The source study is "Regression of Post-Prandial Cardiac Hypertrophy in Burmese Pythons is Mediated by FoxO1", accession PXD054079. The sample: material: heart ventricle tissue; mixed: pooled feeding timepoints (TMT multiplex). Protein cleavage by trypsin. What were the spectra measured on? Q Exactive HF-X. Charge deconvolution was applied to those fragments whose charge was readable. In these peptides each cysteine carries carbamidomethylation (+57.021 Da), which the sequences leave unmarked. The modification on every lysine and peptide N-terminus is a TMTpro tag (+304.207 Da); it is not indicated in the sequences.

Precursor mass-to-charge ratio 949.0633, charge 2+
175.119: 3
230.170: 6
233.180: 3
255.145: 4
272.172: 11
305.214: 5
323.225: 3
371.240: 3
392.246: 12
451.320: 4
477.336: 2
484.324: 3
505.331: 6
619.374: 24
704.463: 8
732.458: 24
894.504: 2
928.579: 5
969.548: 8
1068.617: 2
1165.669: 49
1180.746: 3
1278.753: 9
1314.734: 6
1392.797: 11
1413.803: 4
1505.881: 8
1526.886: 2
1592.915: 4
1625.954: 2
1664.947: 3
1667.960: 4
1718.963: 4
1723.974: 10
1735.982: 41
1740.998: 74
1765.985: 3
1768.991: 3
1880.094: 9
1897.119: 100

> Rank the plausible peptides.
SLNLPVGSNQVLVPR, probability 0.99

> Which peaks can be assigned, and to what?
m/z 175.119: y_1
m/z 255.145: y_2-NH3
m/z 272.172: y_2
m/z 305.214: whole tag
m/z 371.240: y_3
m/z 392.246: b_1
m/z 477.336: a_2
m/z 484.324: y_4
m/z 505.331: b_2
m/z 619.374: b_3
m/z 704.463: a_4
m/z 732.458: b_4
m/z 928.579: b_6
m/z 969.548: y_9
m/z 1068.617: y_10
m/z 1165.669: y_11
m/z 1278.753: y_12
m/z 1314.734: b_10
m/z 1392.797: y_13
m/z 1413.803: b_11
m/z 1505.881: y_14
m/z 1526.886: b_12
m/z 1625.954: b_13
m/z 1897.119: precursor

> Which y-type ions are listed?
y1, y2, y3, y4, y9, y10, y11, y12, y13 and y14.